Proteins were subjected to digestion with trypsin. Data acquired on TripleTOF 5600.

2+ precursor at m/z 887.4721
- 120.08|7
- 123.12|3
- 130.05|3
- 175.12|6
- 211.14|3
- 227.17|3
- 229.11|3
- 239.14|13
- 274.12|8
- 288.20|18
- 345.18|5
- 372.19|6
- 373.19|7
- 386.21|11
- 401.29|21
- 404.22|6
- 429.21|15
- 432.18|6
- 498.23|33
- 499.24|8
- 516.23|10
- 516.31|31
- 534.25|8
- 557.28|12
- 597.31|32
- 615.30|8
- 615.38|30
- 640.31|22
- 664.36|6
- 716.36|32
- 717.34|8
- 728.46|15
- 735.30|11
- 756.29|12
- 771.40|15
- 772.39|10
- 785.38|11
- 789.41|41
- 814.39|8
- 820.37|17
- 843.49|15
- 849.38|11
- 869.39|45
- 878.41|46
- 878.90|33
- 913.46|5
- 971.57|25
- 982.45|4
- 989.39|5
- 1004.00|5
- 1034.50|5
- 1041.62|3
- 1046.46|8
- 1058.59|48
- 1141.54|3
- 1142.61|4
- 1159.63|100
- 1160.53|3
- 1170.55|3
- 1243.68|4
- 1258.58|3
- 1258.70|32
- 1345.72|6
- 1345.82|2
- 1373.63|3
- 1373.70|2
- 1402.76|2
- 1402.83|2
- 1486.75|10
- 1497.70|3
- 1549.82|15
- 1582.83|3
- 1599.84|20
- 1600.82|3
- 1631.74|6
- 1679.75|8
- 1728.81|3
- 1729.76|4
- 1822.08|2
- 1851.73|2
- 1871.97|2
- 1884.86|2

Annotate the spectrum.
y1 = 175.12; y2 = 288.20; y3 = 401.29; y4 = 516.31; y5 = 615.38; y6 = 728.46; y7 = 843.49; y8 = 971.57; y9 = 1058.59; y10 = 1159.63; y11 = 1258.70; y12 = 1345.72; y13 = 1402.76; y14 = 1549.82; b3 = 372.19; b4 = 429.21; b7 = 716.36; b10 = 1046.46; b13 = 1373.63; b14 = 1486.75; b15 = 1599.84; y10-NH3 = 1142.61; y12-H2O++ = 664.36; b5-H2O = 498.23; b6-H2O = 597.31; b8-H2O = 785.38; b9-H2O = 913.46; b11-H2O = 1141.54; b15-NH3 = 1582.83; II internal = 227.17; immonium F = 120.08

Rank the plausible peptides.
[-17.0265]-QIFGSVTSQDIVDIIR 99%

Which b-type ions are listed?
b3, b4, b7, b10, b13, b14 and b15.

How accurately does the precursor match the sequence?
Compared with the calculated m/z (887.4727), the error amounts to -0.7 ppm.

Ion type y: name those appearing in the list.
y1, y2, y3, y4, y5, y6, y7, y8, y9, y10, y11, y12, y13 and y14.